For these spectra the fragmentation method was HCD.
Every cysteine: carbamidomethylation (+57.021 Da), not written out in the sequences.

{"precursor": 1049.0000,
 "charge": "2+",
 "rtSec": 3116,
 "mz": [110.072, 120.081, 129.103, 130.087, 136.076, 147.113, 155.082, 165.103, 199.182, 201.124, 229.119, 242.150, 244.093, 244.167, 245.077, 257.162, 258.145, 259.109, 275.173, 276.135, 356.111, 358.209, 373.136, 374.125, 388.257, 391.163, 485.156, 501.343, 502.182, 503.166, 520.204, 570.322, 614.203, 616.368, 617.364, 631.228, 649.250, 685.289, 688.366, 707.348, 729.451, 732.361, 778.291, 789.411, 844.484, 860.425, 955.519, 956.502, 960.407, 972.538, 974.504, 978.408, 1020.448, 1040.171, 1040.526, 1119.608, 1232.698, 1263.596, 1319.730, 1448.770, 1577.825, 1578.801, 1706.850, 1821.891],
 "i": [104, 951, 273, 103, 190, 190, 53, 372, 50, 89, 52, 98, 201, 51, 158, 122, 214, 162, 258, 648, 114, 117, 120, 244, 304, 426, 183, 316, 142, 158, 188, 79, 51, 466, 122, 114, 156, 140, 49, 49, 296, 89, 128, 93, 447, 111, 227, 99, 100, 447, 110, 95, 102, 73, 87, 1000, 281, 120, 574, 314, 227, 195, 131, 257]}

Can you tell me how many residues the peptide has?
The peptide has 17 residues.

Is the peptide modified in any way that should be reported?
No, none to report.

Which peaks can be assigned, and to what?
147.113 = y1 +K, 275.173 = y2 +Q, 388.257 = y3 +L, 501.343 = y4 +L, 616.368 = y5 +D, 729.451 = y6 +I, 844.484 = y7 +D, 972.538 = y8 +Q, 1119.608 = y9 +F, 1232.698 = y10 +L, 1319.730 = y11 +S, 1448.770 = y12 +E, 1577.825 = y13 +E, 789.411 = y13(2+), 1706.850 = y14 +E, 1821.891 = y15 +D, 276.135 = b2 +FQ, 391.163 = b3 +D, 520.204 = b4 +E, 649.250 = b5 +E, 778.291 = b6 +E, 978.408 = b8 +SL, 129.103 = y1-H2O, 130.087 = y1-NH3, 257.162 = y2-H2O, 258.145 = y2-NH3, 955.519 = y8-NH3, 259.109 = b2-NH3, 960.407 = b8-H2O, 201.124 = internal-SL, 229.119 = internal-DI, 242.150 = internal-LQ, 244.093 = internal-QD, 245.077 = internal-DE, 373.136 = internal-QDE, 502.182 = internal-QDEE, 503.166 = internal-DEEE, 120.081 = F immonium

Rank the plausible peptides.
FQDEEESLFQDIDLLQK - strong

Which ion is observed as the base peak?
Ion y9 is the peak at m/z 1119.608: the last 9 residues (FQDIDLLQK), charge 1+.